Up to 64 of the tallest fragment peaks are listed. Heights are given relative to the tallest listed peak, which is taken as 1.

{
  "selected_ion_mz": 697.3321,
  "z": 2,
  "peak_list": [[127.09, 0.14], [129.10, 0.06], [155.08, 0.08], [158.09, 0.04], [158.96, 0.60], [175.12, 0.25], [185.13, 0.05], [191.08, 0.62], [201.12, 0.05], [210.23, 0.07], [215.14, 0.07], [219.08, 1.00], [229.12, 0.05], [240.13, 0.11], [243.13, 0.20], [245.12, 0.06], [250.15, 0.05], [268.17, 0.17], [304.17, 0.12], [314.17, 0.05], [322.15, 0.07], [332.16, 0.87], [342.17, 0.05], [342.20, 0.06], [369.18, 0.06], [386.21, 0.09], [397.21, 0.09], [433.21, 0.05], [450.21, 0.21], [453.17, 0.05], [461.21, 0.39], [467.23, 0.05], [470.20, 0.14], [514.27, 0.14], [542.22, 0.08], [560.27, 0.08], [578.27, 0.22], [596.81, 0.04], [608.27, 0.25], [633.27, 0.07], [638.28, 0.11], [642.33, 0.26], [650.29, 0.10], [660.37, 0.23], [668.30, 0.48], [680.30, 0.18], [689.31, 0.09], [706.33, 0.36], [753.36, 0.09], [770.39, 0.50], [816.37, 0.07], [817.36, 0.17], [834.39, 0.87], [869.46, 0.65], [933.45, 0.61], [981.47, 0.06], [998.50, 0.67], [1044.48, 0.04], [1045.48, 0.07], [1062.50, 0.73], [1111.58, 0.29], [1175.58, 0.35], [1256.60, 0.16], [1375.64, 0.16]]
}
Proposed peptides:
1) MSLVDSENNVSAK, tentative, 60%
2) something else, tentative, 40%
Fragment ions: y1-H2O = 129.10; a2 = 191.08; y2-NH3 = 201.12; b2 = 219.08; a3 = 304.17; b3 = 332.16; y10-H2O = 1044.48; y10-NH3 = 1045.48; y10 = 1062.50; y11 = 1175.58

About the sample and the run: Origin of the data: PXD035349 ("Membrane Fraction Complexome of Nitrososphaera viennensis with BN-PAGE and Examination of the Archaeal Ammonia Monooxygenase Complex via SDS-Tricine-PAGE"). Origin (species): Nitrososphaera viennensis EN76. The sample: strain: EN76; material: membrane fraction; medium: freshwater medium with ammonium chloride and pyruvate; setting: continuous bioreactor culture; extract: n-dodecyl-beta-D-maltoside solubilised membrane proteins, gel bands. Enzyme used for proteolysis: trypsin. Measurements were performed with Q Exactive HF as the instrument. Where isotope peaks gave a fragment's charge, it was converted to its singly charged m/z.